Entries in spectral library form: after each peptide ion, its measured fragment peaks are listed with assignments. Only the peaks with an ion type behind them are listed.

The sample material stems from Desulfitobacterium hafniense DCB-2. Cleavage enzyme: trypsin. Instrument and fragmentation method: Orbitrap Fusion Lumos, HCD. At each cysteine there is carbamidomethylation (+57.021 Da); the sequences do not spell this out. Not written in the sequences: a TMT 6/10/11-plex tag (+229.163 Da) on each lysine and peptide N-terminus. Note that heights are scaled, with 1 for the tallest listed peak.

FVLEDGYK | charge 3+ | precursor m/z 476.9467
102.056=0.11 <imm. E>
120.082=0.03 <imm. F>
136.077=0.51 <imm. Y>
215.141=0.02 <internal LE-CO>
227.068=0.06 <internal ED-H2O>
230.172=0.46 <intact tag>
243.136=0.02 <internal LE>
245.079=0.02 <internal ED>
270.175=0.02 <y2^2>
349.247=0.13 <a1>
359.252=0.03 <y1-NH3>
376.279=1.00 <y1>
377.242=0.51 <b1>
448.316=0.17 <a2>
539.344=0.19 <y2>
561.401=0.06 <a3>
589.396=0.40 <b3>
596.366=0.21 <y3>
690.444=0.04 <a4>
693.383=0.03 <y4-H2O>
711.393=0.12 <y4>
718.440=0.14 <b4>
822.426=0.04 <y5-H2O>
833.467=0.11 <b5>
840.437=0.02 <y5>
890.490=0.07 <b6>
Est. probability: 99%

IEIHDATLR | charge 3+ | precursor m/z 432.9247
102.056=0.06 <imm. E>
110.072=0.99 <imm. H>
158.094=0.15 <y1-NH3>
175.120=0.62 <y1>
187.146=0.07 <internal TL-CO>
215.141=0.05 <internal TL>
230.172=0.86 <intact tag>
253.095=0.08 <internal HD>
270.111=0.04 <internal DAT-H2O>
271.179=0.13 <y2-NH3>
288.121=0.08 <internal DAT>
288.206=0.06 <y2>
315.263=0.15 <a1>
343.258=0.31 <b1>
356.694=0.11 <y6^2>
389.254=0.06 <y3>
419.242=0.06 <b5^2>
444.307=0.16 <a2>
460.292=0.33 <y4>
472.302=1.00 <b2>
557.392=0.10 <a3>
575.320=0.37 <y5>
585.387=0.29 <b3>
712.381=0.09 <y6>
Est. probability: 99%

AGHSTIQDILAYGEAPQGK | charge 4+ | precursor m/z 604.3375
102.056=0.03 <imm. E>
110.072=0.06 <imm. H>
136.077=0.17 <imm. Y>
187.073=0.04 <internal GE>
198.125=0.03 <internal PQ-CO>
221.094=0.03 <internal YG>
226.120=0.07 <internal PQ>
230.172=0.09 <intact tag>
244.095=0.03 <internal QD>
258.111=0.02 <internal GEA>
272.670=0.02 <y3-NH3^2>
291.666=0.02 <b4^2>
292.131=0.02 <internal AYG>
321.198=0.07 <y4-NH3^2>
329.711=0.21 <y4^2>
333.185=0.09 <b5-H2O^2>
342.191=0.08 <b5^2>
350.138=0.03 <internal YGE>
357.180=0.04 <internal IQD>
376.279=0.07 <y1>
389.728=0.05 <b6-H2O^2>
398.733=0.05 <b6^2>
433.301=0.34 <y2>
462.763=0.09 <b7^2>
467.297=0.02 <a3>
495.292=0.05 <b3>
511.271=0.05 <b8-H2O^2>
511.765=0.03 <b8-NH3^2>
520.277=1.00 <b8^2>
543.351=0.01 <y3-H2O>
544.335=0.10 <y3-NH3>
561.361=0.20 <y3>
567.814=0.02 <b9-H2O^2>
576.819=0.36 <b9^2>
582.325=0.04 <b4>
633.362=0.13 <b10^2>
658.415=0.32 <y4>
665.363=0.02 <b5-H2O>
668.880=0.06 <b11^2>
683.373=0.06 <b5>
729.451=0.02 <y5>
796.458=0.08 <b6>
924.519=0.03 <b7>
1039.545=0.10 <b8>
1152.632=0.03 <b9>
1265.713=0.02 <b10>
Est. probability: 99%